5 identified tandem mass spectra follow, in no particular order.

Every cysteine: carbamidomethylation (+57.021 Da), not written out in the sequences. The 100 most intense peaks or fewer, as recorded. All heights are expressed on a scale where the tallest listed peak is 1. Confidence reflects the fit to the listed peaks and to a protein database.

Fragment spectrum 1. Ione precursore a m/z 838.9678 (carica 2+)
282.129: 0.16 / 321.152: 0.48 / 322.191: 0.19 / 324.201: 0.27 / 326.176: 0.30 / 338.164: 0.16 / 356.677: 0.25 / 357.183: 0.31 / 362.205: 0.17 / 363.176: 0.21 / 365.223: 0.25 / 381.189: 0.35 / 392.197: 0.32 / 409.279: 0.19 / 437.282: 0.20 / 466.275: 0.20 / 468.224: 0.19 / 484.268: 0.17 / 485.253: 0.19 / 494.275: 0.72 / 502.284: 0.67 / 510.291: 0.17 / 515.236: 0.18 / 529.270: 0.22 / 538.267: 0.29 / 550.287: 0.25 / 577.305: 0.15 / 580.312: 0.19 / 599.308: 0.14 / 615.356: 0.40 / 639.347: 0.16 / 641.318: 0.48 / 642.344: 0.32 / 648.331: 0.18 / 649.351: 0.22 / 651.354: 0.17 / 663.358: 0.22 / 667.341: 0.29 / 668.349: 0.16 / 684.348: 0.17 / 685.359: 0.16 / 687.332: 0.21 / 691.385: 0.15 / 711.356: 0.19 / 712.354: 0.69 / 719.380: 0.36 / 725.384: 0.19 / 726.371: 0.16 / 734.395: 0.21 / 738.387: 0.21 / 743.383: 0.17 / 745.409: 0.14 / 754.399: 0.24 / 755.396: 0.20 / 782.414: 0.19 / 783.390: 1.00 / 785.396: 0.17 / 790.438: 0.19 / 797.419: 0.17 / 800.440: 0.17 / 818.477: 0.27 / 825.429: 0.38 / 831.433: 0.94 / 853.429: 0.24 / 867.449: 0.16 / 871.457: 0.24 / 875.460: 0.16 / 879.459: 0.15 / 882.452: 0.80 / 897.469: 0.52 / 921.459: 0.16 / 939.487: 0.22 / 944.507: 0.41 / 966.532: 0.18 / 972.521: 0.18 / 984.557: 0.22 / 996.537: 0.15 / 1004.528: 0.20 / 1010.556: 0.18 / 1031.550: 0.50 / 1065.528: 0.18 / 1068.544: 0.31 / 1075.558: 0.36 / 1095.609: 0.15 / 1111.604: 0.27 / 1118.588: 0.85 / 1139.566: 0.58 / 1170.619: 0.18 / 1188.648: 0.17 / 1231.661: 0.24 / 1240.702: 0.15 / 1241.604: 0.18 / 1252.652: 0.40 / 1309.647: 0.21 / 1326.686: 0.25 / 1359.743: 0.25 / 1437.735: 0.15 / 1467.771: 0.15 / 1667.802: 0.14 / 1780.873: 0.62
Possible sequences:
  (pyro)-QIVLETLYALTSNTK - probable, 90%
Fragment ions: 897.469 -> y8; 1111.604 -> y10; 550.287 -> y5; 649.351 -> b6-18; 663.358 -> y6; 734.395 -> y7; 437.282 -> b4; 1010.556 -> y9; 362.205 -> y3; 879.459 -> y8-18; 996.537 -> b9-18

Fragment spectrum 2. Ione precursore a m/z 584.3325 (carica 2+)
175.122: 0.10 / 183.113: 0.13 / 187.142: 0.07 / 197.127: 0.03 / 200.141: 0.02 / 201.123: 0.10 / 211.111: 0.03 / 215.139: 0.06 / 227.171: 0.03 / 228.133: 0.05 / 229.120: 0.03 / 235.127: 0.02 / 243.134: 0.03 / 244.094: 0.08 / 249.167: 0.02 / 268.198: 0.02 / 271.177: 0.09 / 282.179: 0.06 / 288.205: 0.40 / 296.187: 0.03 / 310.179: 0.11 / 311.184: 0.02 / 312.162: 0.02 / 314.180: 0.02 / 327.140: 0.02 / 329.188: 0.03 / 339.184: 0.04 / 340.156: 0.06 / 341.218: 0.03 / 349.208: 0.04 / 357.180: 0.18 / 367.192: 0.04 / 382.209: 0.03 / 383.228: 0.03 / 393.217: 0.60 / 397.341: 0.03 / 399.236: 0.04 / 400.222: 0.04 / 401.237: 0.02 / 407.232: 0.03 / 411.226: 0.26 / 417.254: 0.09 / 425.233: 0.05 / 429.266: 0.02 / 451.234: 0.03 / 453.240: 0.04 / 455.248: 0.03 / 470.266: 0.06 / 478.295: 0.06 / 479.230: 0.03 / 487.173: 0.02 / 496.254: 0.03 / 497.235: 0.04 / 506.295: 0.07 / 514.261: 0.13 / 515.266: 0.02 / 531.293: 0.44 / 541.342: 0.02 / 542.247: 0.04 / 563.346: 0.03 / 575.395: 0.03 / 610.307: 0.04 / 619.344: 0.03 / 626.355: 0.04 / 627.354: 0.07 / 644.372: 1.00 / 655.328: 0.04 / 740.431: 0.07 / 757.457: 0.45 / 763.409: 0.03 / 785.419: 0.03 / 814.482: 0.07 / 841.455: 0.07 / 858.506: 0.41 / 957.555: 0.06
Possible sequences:
  (pyro)-QVVTLLNELR - secure, 99%
Fragment ions: 644.372 -> y5; 393.217 -> b4-18; 757.457 -> y6; 531.293 -> y4; 858.506 -> y7; 288.205 -> y2; 411.226 -> b4; 357.180 -> int. LNE; 183.113 -> a2; 514.261 -> y4-17; 310.179 -> b3; 201.123 -> int. VT; 175.122 -> y1; 417.254 -> y3; 271.177 -> y2-17; 244.094 -> int. NE; 627.354 -> y5-17; 506.295 -> b5-18; 740.431 -> y6-17; 470.266 -> int. LLNE; 957.555 -> y8; 282.179 -> a3; 215.139 -> int. TL; 399.236 -> y3-18; 400.222 -> y3-17; 626.355 -> y5-18; 383.228 -> a4; 211.111 -> b2; 341.218 -> int. LLN; 243.134 -> int. EL; 311.184 -> b3+i; 515.266 -> y4-17+i; 314.180 -> y5-17^2

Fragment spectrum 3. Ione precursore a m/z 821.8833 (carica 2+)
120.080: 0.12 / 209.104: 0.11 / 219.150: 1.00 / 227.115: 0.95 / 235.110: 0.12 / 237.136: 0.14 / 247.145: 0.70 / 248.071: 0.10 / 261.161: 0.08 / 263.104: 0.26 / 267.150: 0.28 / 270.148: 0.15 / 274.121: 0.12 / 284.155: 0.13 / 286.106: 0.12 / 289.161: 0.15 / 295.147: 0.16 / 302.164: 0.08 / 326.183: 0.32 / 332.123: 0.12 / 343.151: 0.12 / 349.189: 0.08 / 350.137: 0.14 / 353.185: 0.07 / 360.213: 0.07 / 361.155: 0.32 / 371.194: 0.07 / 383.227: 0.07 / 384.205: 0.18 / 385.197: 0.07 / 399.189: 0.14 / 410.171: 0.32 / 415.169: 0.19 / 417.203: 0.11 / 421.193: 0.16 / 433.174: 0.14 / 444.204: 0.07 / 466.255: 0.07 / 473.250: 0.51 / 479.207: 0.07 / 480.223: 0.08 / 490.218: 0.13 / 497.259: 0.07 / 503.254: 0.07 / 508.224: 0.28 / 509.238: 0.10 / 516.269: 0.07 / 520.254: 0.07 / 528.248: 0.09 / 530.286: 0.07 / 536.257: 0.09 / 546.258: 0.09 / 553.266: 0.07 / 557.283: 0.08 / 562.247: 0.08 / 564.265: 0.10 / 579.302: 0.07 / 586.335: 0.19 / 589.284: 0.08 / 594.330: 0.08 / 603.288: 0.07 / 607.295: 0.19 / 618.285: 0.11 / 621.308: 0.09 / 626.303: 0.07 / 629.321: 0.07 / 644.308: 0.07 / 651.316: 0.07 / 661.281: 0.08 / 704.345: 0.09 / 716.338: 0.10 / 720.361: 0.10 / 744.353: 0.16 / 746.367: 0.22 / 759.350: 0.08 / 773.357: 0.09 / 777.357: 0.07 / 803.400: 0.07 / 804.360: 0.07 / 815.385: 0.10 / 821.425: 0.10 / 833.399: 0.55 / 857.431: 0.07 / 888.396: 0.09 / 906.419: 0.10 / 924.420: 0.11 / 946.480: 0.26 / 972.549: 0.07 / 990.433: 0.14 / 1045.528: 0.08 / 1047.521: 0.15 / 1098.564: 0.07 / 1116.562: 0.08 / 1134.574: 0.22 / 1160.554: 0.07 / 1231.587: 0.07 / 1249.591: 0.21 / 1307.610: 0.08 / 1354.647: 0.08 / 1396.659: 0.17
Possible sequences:
  VFFDSTLSCIFVHA - secure, 99%
Fragment ions: 219.150 -> a2; 227.115 -> y2; 247.145 -> b2; 833.399 -> y7; 473.250 -> y4; 361.155 -> int. LSC; 410.171 -> int. FFD; 326.183 -> y3; 508.224 -> int. SCIF; 267.150 -> int. FF-28; 263.104 -> int. FD; 946.480 -> y8; 746.367 -> y6; 1134.574 -> y10; 1249.591 -> y11; 586.335 -> y5; 384.205 -> int. FVH; 1396.659 -> y12; 295.147 -> int. FF; 421.193 -> int. CIF; 1047.521 -> y9; 350.137 -> int. FDS; 237.136 -> int. VH; 332.123 -> int. FDS-18; 235.110 -> int. FD-28; 120.080 -> imm(F); 274.121 -> int. CI; 417.203 -> y7^2; 209.104 -> y2-18; 509.238 -> b4; 815.385 -> y7-18; 248.071 -> int. SC; 261.161 -> int. IF; 1116.562 -> y10-18; 1231.587 -> y11-18

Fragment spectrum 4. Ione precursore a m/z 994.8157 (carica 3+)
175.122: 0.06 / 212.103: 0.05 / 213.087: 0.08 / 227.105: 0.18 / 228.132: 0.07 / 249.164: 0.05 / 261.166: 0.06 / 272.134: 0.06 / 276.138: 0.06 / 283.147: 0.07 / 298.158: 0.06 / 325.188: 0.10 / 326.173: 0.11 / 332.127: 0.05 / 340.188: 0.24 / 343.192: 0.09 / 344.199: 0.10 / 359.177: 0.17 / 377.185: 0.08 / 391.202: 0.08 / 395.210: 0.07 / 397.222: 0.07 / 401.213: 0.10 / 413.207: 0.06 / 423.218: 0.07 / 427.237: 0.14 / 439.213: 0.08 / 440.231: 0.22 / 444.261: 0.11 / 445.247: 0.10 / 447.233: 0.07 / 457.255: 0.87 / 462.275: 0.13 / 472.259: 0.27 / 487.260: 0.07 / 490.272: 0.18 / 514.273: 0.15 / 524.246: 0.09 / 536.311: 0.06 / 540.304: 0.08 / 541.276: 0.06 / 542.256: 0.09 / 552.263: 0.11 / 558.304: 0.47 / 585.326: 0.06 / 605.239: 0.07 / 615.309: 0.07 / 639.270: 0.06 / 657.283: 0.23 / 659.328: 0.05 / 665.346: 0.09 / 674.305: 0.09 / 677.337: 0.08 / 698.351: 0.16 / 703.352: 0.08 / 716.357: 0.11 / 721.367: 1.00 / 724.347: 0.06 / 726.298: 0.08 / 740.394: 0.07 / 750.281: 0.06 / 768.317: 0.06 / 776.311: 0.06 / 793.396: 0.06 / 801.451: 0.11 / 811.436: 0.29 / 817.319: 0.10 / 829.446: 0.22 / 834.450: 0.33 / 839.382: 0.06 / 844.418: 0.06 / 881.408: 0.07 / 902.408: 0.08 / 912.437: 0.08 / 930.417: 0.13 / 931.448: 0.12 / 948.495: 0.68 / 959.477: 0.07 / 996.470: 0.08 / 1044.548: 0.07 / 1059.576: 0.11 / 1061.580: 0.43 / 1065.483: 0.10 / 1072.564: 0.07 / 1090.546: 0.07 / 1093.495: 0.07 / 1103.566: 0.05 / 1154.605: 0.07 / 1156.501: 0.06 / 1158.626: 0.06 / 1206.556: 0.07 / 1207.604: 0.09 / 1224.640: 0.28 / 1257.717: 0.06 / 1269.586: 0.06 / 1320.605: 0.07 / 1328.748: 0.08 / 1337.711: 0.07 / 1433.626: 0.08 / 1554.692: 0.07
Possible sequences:
  FGATLPEIPDISEDCLYLNIYTPANR - secure, 99%
Fragment ions: 721.367 -> y6; 457.255 -> y4; 948.495 -> y8; 558.304 -> y5; 1061.580 -> y9; 834.450 -> y7; 811.436 -> b8-18; 1224.640 -> y10; 472.259 -> b5-18; 340.188 -> int. LPE; 829.446 -> b8; 440.231 -> y4-17; 227.105 -> int. PE; 490.272 -> b5; 359.177 -> b4-18; 698.351 -> b7-18; 462.275 -> a5; 931.448 -> y8-17; 326.173 -> int. IPD; 716.357 -> b7; 801.451 -> a8; 1207.604 -> y10-17; 391.202 -> int. YLN; 377.185 -> b4; 703.352 -> y6-18; 213.087 -> int. PD; 1337.711 -> y11; 1044.548 -> y9-17; 1154.605 -> b11; 276.138 -> b3; 541.276 -> y5-17; 175.122 -> y1; 272.134 -> y2-17; 413.207 -> int. PDIS

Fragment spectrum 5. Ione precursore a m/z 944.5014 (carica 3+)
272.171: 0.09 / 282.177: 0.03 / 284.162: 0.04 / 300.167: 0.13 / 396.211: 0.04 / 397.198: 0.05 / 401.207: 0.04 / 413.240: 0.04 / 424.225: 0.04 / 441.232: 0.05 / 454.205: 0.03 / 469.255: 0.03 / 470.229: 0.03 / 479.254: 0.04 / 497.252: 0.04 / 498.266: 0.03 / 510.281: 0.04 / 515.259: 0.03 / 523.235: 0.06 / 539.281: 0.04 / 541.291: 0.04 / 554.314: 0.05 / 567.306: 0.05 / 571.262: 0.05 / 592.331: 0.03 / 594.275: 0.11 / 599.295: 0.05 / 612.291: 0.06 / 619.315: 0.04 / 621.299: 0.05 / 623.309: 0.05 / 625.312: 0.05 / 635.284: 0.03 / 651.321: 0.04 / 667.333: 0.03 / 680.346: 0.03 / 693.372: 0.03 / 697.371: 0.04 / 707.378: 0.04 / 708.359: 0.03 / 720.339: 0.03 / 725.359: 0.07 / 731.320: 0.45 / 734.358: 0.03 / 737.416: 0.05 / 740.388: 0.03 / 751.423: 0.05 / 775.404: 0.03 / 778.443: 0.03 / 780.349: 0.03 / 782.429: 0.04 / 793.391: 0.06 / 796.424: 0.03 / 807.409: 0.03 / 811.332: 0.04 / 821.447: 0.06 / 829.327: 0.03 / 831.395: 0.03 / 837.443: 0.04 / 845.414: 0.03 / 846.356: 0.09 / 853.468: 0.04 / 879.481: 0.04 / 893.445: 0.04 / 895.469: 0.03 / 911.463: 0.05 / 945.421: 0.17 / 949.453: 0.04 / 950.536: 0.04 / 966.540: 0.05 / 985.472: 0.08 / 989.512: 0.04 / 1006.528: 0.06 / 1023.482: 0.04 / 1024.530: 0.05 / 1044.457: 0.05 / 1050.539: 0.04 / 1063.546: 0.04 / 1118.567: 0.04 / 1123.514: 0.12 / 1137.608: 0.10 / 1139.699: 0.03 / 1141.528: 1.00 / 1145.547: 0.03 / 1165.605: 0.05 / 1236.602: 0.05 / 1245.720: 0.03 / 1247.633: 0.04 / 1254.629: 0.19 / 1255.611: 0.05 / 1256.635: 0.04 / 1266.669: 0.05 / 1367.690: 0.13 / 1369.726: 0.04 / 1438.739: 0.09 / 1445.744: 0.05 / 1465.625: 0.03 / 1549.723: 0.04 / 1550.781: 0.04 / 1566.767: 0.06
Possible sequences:
  LWTGGPLADILQQALLPVVDHATCSR - secure, 99%
Fragment ions: 1141.528 -> y10; 731.320 -> y6; 1254.629 -> y11; 1367.690 -> y12; 300.167 -> b2; 1123.514 -> y10-18; 594.275 -> y5; 1137.608 -> b11; 1438.739 -> y13; 272.171 -> a2; 846.356 -> y7; 523.235 -> y4; 1566.767 -> y14; 1006.528 -> b10-18; 911.463 -> b9; 1024.530 -> b10; 1266.669 -> y24^2; 1236.602 -> y11-18; 571.262 -> y10^2; 497.252 -> b5-18; 893.445 -> b9-18; 707.378 -> b7-18; 619.315 -> y11-17^2; 413.240 -> int. LADI; 829.327 -> y7-17; 895.469 -> y16-18^2; 775.404 -> y14-17^2; 796.424 -> b8; 515.259 -> b5

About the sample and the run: The specimen is from Sparus aurata. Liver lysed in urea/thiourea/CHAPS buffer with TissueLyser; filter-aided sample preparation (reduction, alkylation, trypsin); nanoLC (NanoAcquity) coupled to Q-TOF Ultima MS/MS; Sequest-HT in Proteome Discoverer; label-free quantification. The peptides come from proteins digested with trypsin. Spectra from Q-Tof Ultima.